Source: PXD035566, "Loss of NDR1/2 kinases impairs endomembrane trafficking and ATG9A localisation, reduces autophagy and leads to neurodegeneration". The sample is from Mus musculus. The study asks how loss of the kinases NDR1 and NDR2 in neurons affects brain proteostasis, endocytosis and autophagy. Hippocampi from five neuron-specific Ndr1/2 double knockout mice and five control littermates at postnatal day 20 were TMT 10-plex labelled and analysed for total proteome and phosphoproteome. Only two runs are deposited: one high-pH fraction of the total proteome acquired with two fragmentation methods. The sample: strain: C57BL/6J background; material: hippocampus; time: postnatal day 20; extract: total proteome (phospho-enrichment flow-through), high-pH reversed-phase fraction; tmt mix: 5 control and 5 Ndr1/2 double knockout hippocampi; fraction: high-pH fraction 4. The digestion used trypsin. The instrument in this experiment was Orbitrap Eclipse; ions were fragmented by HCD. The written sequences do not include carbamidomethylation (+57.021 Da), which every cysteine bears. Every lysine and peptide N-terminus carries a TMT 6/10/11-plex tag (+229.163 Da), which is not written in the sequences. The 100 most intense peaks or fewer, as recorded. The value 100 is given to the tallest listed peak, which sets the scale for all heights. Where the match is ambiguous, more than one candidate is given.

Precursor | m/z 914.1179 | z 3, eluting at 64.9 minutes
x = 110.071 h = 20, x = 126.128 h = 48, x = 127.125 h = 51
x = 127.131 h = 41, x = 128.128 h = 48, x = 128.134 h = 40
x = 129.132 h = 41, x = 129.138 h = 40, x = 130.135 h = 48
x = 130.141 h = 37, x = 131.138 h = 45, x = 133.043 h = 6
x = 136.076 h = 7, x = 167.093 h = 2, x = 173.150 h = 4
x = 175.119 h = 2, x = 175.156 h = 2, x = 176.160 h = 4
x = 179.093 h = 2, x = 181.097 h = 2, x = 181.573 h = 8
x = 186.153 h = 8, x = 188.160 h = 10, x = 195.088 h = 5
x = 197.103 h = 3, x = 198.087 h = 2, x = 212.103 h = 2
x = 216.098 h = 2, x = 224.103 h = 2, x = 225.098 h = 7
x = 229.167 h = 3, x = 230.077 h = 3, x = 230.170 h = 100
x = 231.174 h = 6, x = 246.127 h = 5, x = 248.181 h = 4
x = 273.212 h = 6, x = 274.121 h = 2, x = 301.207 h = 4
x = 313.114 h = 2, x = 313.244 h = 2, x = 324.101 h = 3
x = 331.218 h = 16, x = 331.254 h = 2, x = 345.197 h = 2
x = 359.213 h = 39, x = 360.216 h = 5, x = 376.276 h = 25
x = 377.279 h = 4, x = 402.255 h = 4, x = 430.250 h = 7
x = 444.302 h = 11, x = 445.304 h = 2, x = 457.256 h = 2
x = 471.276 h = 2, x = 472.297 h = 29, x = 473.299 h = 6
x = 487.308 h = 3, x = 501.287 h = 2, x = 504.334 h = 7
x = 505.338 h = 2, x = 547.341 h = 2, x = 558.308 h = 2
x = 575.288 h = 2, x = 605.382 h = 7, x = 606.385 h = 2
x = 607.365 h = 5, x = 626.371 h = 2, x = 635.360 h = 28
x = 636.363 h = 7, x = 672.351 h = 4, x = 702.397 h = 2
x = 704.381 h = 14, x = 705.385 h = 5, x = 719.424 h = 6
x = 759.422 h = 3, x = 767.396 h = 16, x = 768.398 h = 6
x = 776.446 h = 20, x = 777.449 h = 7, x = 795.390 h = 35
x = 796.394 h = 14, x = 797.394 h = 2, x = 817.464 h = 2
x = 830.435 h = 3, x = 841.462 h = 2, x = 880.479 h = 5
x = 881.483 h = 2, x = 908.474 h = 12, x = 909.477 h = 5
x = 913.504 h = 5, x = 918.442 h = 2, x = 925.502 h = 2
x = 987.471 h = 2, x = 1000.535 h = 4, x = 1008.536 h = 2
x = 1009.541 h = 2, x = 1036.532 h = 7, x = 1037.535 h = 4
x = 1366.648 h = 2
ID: EIYCIQTNDNM(ox)LSHGNTQK
Match confidence: confident
Close rivals: -
Modified residues: oxidation on M11 | Theoretical neutral mass: 2739.3362 Da | Matched intensity: 88% | Bond coverage: 14 of 18 | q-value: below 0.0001 | Source protein: Thrombospondin type-1 domain-containing protein 7A (Thsd7a, Q69ZU6) | Protein's organism: Mus musculus | Precursor neutral mass: 2739.332 Da
Labelled peaks:
mz,ion
110.07,imm H
126.13,reporter ion
127.13,reporter ion
127.13,reporter ion
128.13,reporter ion
128.13,reporter ion
129.13,reporter ion
129.14,reporter ion
130.14,reporter ion
130.14,reporter ion
131.14,reporter ion
133.04,imm C(cam)
136.08,imm Y
167.09,HG-28 internal
195.09,HG internal
197.10,SH-28 internal
198.09,TN-18 internal
216.10,TN internal
225.10,SH internal
230.08,ND internal
230.17,tag ion
231.17,tag ion M+1
246.13,CI-28 internal
274.12,CI internal
324.10,YC internal
331.22,a1
359.21,b1
360.22,b1 M+1
376.28,y1
377.28,y1 M+1
444.30,a2
445.30,a2 M+1
457.26,y6^2
472.30,b2
473.30,b2 M+1
487.31,y2-17
504.33,y2
505.34,y2 M+1
605.38,y3
606.39,y3 M+1
607.37,a3
635.36,b3
636.36,b3 M+1
702.40,y4-17
719.42,y4
759.42,y5-17
767.40,a4
768.40,a4 M+1
776.45,y5
777.45,y5 M+1
795.39,b4
796.39,b4 M+1
797.39,b4 M+2
880.48,a5
881.48,a5 M+1
908.47,b5
909.48,b5 M+1
1000.54,y7
1008.54,a6
1009.54,a6 M+1
1036.53,b6
1037.54,b6 M+1
1366.65,b9
Probable second peptide in the scan: AEAGGGWEGSASYK, charge 2, m/z 914.47; its peaks: b2 430.25, b3 501.29, b4 558.31, y3 626.37, b6 672.35, y6 841.46, b8 987.47